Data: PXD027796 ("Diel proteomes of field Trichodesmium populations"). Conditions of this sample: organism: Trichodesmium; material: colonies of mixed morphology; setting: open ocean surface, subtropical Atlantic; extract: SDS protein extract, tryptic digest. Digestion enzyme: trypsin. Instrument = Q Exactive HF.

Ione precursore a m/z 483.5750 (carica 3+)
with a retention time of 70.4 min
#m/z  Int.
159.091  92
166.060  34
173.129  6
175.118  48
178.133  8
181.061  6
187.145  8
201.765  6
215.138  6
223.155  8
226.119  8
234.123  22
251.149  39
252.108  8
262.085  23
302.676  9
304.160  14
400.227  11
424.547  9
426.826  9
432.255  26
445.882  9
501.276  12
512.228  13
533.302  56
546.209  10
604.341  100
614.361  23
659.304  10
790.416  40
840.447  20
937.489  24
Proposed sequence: IHNM[+15.9949]FWATKER (prob. 99%)
Formula: C65H97N19O17S; Calculated mass: 1447.7031 Da; Explained intensity: 74%; Backbone bonds with an ion: 9 of 10; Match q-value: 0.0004; Measured neutral mass: 1447.703 Da; Order not fixed by the main ion series: N3-M4
Peak labels:
159.091 → Imm-W
175.118 → y1
223.155 → a2
251.149 → b2
252.108 → int HN
262.085 → int NM[+15.9949]
302.676 → y5^2
304.160 → y2
432.255 → y3
445.882 → y10^3
512.228 → b4
533.302 → y4
546.209 → int HNM[+15.9949]F
604.341 → y5
659.304 → b5
790.416 → y6
937.489 → y7